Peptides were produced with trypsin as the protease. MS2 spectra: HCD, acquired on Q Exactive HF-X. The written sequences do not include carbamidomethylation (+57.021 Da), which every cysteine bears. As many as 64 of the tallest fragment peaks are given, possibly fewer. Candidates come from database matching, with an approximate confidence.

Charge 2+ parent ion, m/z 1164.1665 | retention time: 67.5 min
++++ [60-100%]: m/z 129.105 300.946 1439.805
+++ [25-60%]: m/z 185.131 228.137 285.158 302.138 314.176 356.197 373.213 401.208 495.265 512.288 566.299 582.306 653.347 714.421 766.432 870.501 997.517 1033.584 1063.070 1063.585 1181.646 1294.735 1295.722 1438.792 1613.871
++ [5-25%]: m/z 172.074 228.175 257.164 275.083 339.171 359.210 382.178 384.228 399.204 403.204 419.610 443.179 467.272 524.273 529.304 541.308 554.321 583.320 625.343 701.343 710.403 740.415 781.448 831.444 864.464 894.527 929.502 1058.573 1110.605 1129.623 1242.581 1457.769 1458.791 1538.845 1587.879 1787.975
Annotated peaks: 714.421: y8 | 870.501: y10 +GV | 1033.584: y11 +Y | 302.138: b3 +VSD | 401.208: b4 +V | 529.304: b5 +K | 997.517: b9 | 1110.605: b10 +L | 1181.646: b11 +A | 1294.735: b12 +I | 1457.769: b13 +Y | 1613.871: b15 +GV | 864.464: b17^2+ +GG | 1063.070: b21^2+ | 185.131: y2-H2O | 1129.623: y12-NH3 | 582.306: b11-H2O^2+ | 1439.805: b13-H2O | 373.213: a4 | 228.137: int(GGL) | 285.158: int(LGN) | 356.197: int(GNLA) | 653.347: int(PGQWLA)
Peptide matches:
- VSDVKPGQWLAIYGVGGLGNLAL (firm)
Mods: none
Chemical formula: C108H171N27O30
Theoretical neutral mass: 2326.2685 Da
Error: +21.4 ppm
Intensity explained: 47%
Specificity: one end was not made by the enzyme
Order not shown by the fragments: V1-D3, P6-W9, G14-V15, L18-L21, A22-L23